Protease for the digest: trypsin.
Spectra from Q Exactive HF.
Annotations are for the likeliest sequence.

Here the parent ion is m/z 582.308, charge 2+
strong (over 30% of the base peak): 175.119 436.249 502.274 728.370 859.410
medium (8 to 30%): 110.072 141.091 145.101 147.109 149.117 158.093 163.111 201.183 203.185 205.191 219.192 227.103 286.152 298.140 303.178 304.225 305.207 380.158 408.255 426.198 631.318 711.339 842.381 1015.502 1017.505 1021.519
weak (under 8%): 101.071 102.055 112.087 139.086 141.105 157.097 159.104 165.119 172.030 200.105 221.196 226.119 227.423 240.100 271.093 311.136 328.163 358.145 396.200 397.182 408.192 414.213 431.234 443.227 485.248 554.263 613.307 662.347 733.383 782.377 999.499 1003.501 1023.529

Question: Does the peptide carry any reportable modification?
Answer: Yes, this peptide has an iTRAQ 8-plex tag on the N-terminus.

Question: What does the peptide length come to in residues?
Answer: 7 amino acid residues.

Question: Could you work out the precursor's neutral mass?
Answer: A neutral mass of 1162.601 Da follows from (m/z − 1.00728) × 2.

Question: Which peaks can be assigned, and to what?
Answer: y6 at 728.370, b1 at 436.249, y4 at 502.274, y1 at 175.119, y6-NH3 at 711.339, internal-PEAQ at 426.198, a1 at 408.255, internal-PEA at 298.140, y2-NH3 at 286.152, y1-NH3 at 158.093, y5 at 631.318, y2 at 303.178, b3 at 662.347, Imm-Q at 101.071, Imm-R-NH3 at 112.087, y4-NH3 at 485.248, y5-H2O at 613.307, Imm-E at 102.055, internal-AQQ at 328.163, y3 at 431.234, y3-NH3 at 414.213, b4 at 733.383

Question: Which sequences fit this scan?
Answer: (itraq8)-MPEAQQR, 99%